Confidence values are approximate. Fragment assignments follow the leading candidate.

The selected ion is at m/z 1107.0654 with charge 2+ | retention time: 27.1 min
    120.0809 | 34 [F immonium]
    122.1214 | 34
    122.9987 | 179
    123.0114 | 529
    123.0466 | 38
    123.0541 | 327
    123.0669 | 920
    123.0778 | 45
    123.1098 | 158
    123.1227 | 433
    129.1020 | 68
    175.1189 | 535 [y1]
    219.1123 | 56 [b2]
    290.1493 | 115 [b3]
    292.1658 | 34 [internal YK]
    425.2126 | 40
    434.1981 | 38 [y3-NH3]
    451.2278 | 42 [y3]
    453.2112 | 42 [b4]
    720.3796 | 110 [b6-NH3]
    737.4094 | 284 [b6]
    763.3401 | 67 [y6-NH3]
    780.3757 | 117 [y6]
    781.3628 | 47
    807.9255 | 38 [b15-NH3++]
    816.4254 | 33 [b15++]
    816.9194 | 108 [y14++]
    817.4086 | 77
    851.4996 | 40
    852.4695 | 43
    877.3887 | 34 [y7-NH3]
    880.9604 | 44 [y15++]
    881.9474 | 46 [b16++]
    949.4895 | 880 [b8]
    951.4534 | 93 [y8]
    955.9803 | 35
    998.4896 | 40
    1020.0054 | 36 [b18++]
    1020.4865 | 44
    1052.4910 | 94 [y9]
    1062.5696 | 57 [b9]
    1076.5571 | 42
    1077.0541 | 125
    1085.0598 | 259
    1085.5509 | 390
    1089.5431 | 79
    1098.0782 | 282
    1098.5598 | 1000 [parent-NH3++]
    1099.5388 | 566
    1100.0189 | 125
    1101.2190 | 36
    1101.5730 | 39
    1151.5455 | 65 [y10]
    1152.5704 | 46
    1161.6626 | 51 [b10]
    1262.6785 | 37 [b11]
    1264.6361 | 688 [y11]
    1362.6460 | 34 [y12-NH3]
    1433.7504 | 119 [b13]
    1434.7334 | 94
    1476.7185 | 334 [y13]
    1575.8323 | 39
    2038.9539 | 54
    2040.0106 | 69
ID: FAAYKRPDLVTGNPTMFER
Confidence: 99%
Alternatives: none in contention
Modified residues: none | Molecular formula: C100H153N27O28S | Theoretical neutral mass: 2212.1099 Da | Error: +2.9 ppm | Protein match: Alpha-glucan phosphorylase (Amuc_0235, B2UMC9) | Observed mass: 2212.116 Da

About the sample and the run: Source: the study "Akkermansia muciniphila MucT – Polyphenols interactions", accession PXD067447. Material from Akkermansia muciniphila ATCC BAA-835 was analysed. Recorded for this sample: strain: MucT (ATCC BAA-835); material: cells; medium: basal medium; treatment: vehicle control; time: 21 h. The proteins had been digested by trypsin. Acquisition details: instrument Orbitrap Exploris 480, fragmentation HCD.